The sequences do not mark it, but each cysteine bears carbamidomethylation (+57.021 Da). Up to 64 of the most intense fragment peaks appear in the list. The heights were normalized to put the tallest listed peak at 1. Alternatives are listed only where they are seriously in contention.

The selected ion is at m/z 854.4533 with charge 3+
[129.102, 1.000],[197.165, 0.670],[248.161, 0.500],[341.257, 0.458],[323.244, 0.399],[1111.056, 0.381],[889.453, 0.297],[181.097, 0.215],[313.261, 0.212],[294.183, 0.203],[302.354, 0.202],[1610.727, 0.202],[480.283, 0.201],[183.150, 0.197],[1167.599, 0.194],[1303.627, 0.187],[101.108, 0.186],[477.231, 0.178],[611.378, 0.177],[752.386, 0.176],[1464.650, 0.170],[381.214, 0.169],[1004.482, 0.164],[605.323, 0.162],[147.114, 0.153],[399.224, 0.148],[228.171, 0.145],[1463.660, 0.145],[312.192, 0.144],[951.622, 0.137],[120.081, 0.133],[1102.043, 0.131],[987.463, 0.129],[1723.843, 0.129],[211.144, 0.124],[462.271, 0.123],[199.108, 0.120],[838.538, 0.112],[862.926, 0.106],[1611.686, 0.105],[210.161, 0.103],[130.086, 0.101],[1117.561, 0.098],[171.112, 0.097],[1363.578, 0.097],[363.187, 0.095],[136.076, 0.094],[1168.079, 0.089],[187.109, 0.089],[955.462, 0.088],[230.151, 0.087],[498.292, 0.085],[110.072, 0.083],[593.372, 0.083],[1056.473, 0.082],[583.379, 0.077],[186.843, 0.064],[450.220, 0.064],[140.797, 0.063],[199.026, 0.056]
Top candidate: KVLPTLSVLFCGEIDHFKNDTK
Confidence: 99%
PTMs: only the fixed ones | Formula: C116H185N29O34S | Calculated monoisotopic mass: 2560.3359 Da | Observed mass: 2560.338 Da | Order not shown by the fragments: K1-V2, P4-L6, S7-V8, G12-E13
Fragment assignments:
101.108: a(1)
110.072: Imm-H
120.081: Imm-F
129.102: y(1)-18
130.086: y(1)-17
147.114: y(1)
171.112: internal PT-28
181.097: internal PT-18
187.109: internal SV
199.108: internal PT
210.161: b(2)-18
211.144: b(2)-17
228.171: b(2)
230.151: y(2)-18
248.161: y(2)
294.183: internal LPT-18
312.192: internal LPT
313.261: a(3)
323.244: b(3)-18
341.257: b(3)
363.187: y(3)
399.224: internal PTLS
477.231: y(4)
498.292: internal PTLSV
605.323: y(5)
611.378: internal PTLSVL
752.386: y(6)
838.538: b(8)
889.453: y(7)
951.622: b(9)
955.462: y(16)^2
987.463: y(8)-17
1004.482: y(8)
1102.043: y(19)-18^2
1111.056: y(19)^2
1117.561: y(9)
1167.599: y(20)^2
1303.627: y(11)
1463.660: y(12)
1610.727: y(13)

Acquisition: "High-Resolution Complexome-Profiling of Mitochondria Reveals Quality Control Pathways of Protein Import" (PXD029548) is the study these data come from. Species: Saccharomyces cerevisiae. The sample: material: isolated mitochondria; extract: digitonin-solubilised protein complexes, blue native gel slice; fraction: gel slice 113. Digestion was done with trypsin. Spectra from Orbitrap Exploris 480.